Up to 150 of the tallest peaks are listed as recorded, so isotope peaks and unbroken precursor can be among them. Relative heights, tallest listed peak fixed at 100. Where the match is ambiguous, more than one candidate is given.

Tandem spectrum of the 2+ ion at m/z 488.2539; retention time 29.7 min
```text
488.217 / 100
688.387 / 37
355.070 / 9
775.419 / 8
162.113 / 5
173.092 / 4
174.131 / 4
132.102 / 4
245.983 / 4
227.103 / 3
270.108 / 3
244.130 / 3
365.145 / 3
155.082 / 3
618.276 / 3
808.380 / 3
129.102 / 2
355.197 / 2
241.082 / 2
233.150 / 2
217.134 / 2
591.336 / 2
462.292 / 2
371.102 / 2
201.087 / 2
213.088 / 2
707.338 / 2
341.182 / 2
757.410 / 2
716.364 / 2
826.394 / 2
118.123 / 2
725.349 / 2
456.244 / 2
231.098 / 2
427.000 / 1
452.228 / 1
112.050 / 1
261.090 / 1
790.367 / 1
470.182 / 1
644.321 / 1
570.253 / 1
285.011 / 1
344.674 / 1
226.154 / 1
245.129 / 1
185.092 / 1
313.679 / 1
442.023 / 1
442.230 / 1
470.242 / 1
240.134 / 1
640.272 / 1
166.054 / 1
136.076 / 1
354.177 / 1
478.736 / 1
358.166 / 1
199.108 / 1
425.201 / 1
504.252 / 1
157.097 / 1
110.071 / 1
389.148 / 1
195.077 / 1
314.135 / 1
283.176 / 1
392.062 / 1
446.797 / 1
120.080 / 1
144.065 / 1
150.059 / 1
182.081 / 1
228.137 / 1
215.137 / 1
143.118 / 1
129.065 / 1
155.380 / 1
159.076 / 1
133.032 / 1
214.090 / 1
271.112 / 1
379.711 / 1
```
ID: EASPEKTTL
Posterior probability: 0.99
Chemical formula: C41H70N10O17
Calculated mass: 974.4920 Da
Precursor mass error: +1.2 ppm
Matched intensity: 30%
Bonds covered: 6 of 8
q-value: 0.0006
Protein's organism: Homo sapiens
Annotation: 132.10 y1+, 233.15 y2+, 462.29 y4+, 591.34 y5+, 688.39 y6+, 775.42 y7+, 201.09 b2+, 215.14 y2-H2O+, 757.41 y7-H2O+, 270.11 b3-H2O+, 725.35 b7-H2O+, 826.39 b8-H2O+, 173.09 a2+, 157.10 SP-CO internal, 159.08 AS internal, 185.09 SP internal, 199.11 PE-CO internal, 227.10 PE internal, 314.14 SPE internal, 355.20 PEK internal, 442.23 SPEK internal, 456.24 PEKT internal, 271.11 b3-H2O+ isotope

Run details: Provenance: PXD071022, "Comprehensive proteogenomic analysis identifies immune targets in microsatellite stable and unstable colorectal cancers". The sample under study is from Homo sapiens. Sample details: material: primary tumor tissue (rectum); clinical group: rectum adenocarcinoma; extract: HLA class I peptides (W6/32 immunoprecipitation). Digestion enzyme: none used. Instrument: Orbitrap Ascend.